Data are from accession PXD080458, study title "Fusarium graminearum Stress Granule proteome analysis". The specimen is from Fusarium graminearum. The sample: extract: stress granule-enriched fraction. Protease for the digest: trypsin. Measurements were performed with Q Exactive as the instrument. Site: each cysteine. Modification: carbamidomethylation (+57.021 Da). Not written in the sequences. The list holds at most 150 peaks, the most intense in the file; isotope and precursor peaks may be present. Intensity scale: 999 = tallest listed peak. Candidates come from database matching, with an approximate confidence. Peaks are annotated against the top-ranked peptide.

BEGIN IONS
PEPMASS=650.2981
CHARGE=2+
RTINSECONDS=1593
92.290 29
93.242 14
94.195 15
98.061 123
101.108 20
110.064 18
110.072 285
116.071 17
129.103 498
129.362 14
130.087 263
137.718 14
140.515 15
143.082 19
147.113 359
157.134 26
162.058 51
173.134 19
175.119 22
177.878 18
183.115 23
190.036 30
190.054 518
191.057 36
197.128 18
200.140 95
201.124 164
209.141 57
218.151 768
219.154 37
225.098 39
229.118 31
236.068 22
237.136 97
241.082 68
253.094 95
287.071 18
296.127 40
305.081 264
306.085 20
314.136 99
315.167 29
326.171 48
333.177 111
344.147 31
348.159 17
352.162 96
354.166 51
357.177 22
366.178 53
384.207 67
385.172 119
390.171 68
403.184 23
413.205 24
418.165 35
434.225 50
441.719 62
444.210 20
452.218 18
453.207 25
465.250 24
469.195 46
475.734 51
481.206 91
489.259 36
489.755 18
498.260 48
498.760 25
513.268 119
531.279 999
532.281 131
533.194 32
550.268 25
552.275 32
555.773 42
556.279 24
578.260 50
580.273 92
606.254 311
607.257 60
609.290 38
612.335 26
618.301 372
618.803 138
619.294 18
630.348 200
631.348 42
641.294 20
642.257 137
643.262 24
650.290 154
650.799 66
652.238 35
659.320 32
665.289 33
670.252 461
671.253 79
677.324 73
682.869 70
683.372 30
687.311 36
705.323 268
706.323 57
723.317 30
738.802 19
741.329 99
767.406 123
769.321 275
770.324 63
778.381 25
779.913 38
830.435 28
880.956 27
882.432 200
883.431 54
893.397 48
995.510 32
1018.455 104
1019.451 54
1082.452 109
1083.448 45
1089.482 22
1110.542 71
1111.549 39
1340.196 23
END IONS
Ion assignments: 147.113 -> y(1)+, 218.151 -> y(2)+, 333.177 -> y(3)+, 434.225 -> y(4)+, 531.279 -> y(5)+, 630.348 -> y(6)+, 767.406 -> y(7)+, 384.207 -> y(7)++, 882.432 -> y(8)+, 441.719 -> y(8)++, 995.510 -> y(9)+, 498.260 -> y(9)++, 1110.542 -> y(10)+, 555.773 -> y(10)++, 190.054 -> b(1)+, 305.081 -> b(2)+, 418.165 -> b(3)+, 533.194 -> b(4)+, 670.252 -> b(5)+, 769.321 -> b(6)+, 1082.452 -> b(9)+, 129.103 -> y(1)-H2O+, 130.087 -> y(1)-NH3+, 200.140 -> y(2)-H2O+, 201.124 -> y(2)-NH3+, 315.167 -> y(3)-H2O+, 513.268 -> y(5)-H2O+, 612.335 -> y(6)-H2O+, 489.259 -> y(9)-H2O++, 241.082 -> b(2)-CH4SO+, 287.071 -> b(2)-H2O+, 354.166 -> b(3)-CH4SO+, 469.195 -> b(4)-CH4SO+, 606.254 -> b(5)-CH4SO+, 652.238 -> b(5)-H2O+, 705.323 -> b(6)-CH4SO+, 1018.455 -> b(9)-CH4SO+, 1089.482 -> b(10)-CH4SO+, 162.058 -> a(1)+, 390.171 -> a(3)+, 642.257 -> a(5)+, 741.329 -> a(6)+, 618.301 -> prec-CH4SO++, 641.294 -> prec-H2O++, 197.128 -> int. VP, 209.141 -> int. HV-CO, 225.098 -> int. DH-CO, 229.118 -> int. DI, 237.136 -> int. HV, 253.094 -> int. DH, 296.127 -> int. PTD-H2O, 314.136 -> int. PTD, 344.147 -> int. DID, 352.162 -> int. DHV, 366.178 -> int. IDH, 385.172 -> int. PTDA, 413.205 -> int. VPTD, 465.250 -> int. IDHV, 481.206 -> int. DIDH, 101.108 -> immonium K, 110.072 -> immonium H, 191.057 -> b(1)+ M+1, 219.154 -> y(2)+ M+1, 306.085 -> b(2)+ M+1, 498.760 -> y(9)++ M+1, 532.281 -> y(5)+ M+1, 556.279 -> y(10)++ M+1, 607.257 -> b(5)-CH4SO+ M+1, 618.803 -> prec-CH4SO++ M+1, 631.348 -> y(6)+ M+1, 643.262 -> a(5)+ M+1, 671.253 -> b(5)+ M+1, 706.323 -> b(6)-CH4SO+ M+1, 770.324 -> b(6)+ M+1, 883.431 -> y(8)+ M+1, 1019.451 -> b(9)-CH4SO+ M+1, 1083.448 -> b(9)+ M+1, 1111.549 -> y(10)+ M+1
Possible peptides: {"[+42.0106]-M[+15.9949]DIDHVPTDAK": "confident"}
Precursor error: +0.3 ppm
Intensity explained: 86%
Cleavages seen: 10 of 10
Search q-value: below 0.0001
Protein's organism: Gibberella zeae
Observed mass: 1298.582 Da
Order taken from the database: none